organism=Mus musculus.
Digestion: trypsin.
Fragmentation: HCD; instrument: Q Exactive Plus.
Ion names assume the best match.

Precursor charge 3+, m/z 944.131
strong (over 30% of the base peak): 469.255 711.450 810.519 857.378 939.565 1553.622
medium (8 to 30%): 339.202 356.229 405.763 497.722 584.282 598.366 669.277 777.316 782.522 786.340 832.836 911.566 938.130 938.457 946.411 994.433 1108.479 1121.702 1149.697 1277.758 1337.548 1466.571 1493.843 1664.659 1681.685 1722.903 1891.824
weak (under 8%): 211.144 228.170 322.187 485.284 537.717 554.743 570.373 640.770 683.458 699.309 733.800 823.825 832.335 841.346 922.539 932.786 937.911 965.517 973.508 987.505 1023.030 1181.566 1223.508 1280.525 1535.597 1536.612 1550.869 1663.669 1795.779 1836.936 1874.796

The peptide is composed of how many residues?
Peptide length = 26 residues.

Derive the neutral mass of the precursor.
2829.371 Da, found by subtracting 1.00728 from the m/z and multiplying the difference by 3.

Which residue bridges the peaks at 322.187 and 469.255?
A gap of 147.068 fits phenylalanine (F), residue mass 147.068.

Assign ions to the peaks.
322.187	y2
469.255	y3
584.282	y4
699.309	y5
786.340	y6
857.378	y7
994.433	y8
497.722	y8 2+
1108.479	y9
554.743	y9 2+
1223.508	y10
1280.525	y11
640.770	y11 2+
1337.548	y12
669.277	y12 2+
733.800	y13 2+
1553.622	y14
777.316	y14 2+
1681.685	y15
841.346	y15 2+
1891.824	y17
946.411	y17 2+
485.284	b5
598.366	b6
711.450	b7
356.229	b7 2+
810.519	b8
405.763	b8 2+
939.565	b9
1149.697	b11
1277.758	b12
1493.843	b14
1722.903	b17
1836.936	b18
987.505	b19 2+
1023.030	b20 2+
1181.566	b23 2+
1663.669	y15-H2O
1664.659	y15-NH3
832.335	y15-H2O 2+
832.836	y15-NH3 2+
1874.796	y17-NH3
922.539	b9-NH3
570.373	a6
683.458	a7
782.522	a8
911.566	a9
1121.702	a11
938.130	prec-H2O 3+
938.457	prec-NH3 3+
211.144	int. PI
339.202	int. PIQ

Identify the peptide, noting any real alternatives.
RTVAGIIVEPIQSEGGDNHASDDFFR [very high, 99%]

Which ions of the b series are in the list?
b5, b6, b7, b8, b9, b11, b12, b14, b17, b18, b19, b20 and b23.

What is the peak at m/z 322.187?
Ion y2 is the peak at m/z 322.187: the last 2 residues (FR), charge 1+.